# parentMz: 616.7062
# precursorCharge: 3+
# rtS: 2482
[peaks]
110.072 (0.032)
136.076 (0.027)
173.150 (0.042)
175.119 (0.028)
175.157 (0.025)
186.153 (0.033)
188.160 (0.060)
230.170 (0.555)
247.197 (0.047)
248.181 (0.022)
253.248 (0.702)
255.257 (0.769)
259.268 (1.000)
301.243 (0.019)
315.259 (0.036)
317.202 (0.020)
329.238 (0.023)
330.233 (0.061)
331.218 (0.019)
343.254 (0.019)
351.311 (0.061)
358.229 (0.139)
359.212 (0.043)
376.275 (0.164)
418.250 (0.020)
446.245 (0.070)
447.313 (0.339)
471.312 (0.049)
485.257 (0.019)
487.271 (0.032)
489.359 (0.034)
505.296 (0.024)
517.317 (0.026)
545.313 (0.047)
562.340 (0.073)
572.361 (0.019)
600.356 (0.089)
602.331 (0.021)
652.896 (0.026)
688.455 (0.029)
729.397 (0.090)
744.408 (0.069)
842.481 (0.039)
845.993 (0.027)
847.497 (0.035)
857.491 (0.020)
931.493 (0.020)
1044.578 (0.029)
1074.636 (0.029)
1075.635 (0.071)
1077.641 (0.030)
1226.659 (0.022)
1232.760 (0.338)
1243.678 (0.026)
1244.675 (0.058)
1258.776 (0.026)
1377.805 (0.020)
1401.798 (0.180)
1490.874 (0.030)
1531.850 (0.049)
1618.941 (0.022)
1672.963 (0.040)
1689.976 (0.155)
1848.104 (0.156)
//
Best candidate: (+229.16)-QLEELSK(+229.16)N(+0.98)AK(+229.16) (prob. 0.50); alternatively (+229.16)-QIEELSK(+229.16)N(+0.98)AK(+229.16) (prob. 0.50)
Measured neutral mass: 1847.097 Da
Interpreted peaks, taking the likeliest candidate:
| m/z | ion |
|---|---|
| 230.17 | whole tag |
| 330.23 | a1 |
| 358.23 | b1 |
| 376.28 | y1 |
| 447.31 | y2 |
| 471.31 | b2 |
| 485.26 | internal LEEL |
| 545.31 | y3-NH3 |
| 562.34 | y3 |
| 572.36 | a3 |
| 600.36 | b3 |
| 729.40 | b4 |
| 842.48 | b5 |
| 1377.81 | y8 |
| 1401.80 | b8 |
| 1490.87 | y9 |
| 1848.10 | precursor |

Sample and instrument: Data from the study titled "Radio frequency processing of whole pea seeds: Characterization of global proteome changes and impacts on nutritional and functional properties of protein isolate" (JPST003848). The sample originates from Lathyrus oleraceus subsp. oleraceus. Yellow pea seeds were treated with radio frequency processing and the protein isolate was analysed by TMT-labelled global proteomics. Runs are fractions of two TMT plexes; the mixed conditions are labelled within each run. Sample conditions: material: seed protein isolate. Protease used: trypsin. These spectra were measured on Q Exactive.